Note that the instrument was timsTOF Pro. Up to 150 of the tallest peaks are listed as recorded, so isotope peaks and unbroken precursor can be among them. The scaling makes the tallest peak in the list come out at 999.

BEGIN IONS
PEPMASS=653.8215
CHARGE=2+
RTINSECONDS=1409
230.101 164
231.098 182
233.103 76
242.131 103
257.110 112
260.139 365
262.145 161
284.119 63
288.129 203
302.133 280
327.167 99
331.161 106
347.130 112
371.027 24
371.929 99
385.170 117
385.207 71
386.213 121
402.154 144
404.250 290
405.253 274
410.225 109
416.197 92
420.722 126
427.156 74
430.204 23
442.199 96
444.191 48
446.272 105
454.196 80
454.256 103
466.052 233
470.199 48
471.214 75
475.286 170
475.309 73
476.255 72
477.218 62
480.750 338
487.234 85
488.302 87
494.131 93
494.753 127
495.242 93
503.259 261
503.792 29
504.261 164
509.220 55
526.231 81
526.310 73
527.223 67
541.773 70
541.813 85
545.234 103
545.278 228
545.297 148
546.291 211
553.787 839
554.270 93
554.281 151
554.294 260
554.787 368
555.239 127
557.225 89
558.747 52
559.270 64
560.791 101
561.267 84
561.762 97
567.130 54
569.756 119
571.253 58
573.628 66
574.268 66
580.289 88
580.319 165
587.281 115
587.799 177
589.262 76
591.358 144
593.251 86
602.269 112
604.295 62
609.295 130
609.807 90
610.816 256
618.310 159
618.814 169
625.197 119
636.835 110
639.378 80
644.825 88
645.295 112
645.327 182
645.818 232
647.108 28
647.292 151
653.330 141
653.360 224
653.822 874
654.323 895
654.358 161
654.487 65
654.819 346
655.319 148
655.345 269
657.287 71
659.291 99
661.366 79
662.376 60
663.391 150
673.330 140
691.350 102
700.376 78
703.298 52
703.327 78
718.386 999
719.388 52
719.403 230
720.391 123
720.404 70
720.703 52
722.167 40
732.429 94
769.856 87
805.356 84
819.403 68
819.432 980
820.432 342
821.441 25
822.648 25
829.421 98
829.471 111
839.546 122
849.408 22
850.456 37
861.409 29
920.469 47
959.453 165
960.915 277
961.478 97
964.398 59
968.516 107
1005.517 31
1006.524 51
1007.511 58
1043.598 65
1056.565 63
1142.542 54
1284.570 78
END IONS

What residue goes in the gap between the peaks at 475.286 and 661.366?
The spacing of 186.080 matches tryptophan (W), whose residue mass is 186.079.

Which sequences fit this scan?
1) AETWTGWAKEK (99%)

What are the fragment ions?
404.250 y3, 475.286 y4, 661.366 y5, 718.386 y6, 819.432 y7, 410.225 y7(2+), 1005.517 y8, 503.259 y8(2+), 553.787 y9(2+), 618.310 y10(2+), 302.133 b3, 589.262 b5, 700.376 y6-H2O, 494.753 y8-NH3(2+), 545.278 y9-NH3(2+), 609.295 y10-H2O(2+), 284.119 b3-H2O, 470.199 b4-H2O, 571.253 b5-H2O, 1142.542 b10-H2O, 561.267 a5, 644.825 parent-H2O(2+), 653.822 parent(2+), 554.294 y9(2+) isotope, 618.814 y10(2+) isotope, 654.323 parent(2+) isotope, 654.819 parent(2+) 2nd isotope, 655.319 parent(2+) 3rd isotope, 719.388 y6 isotope, 820.432 y7 isotope, 821.441 y7 2nd isotope

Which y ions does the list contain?
y3, y4, y5, y6, y7, y8, y9 and y10.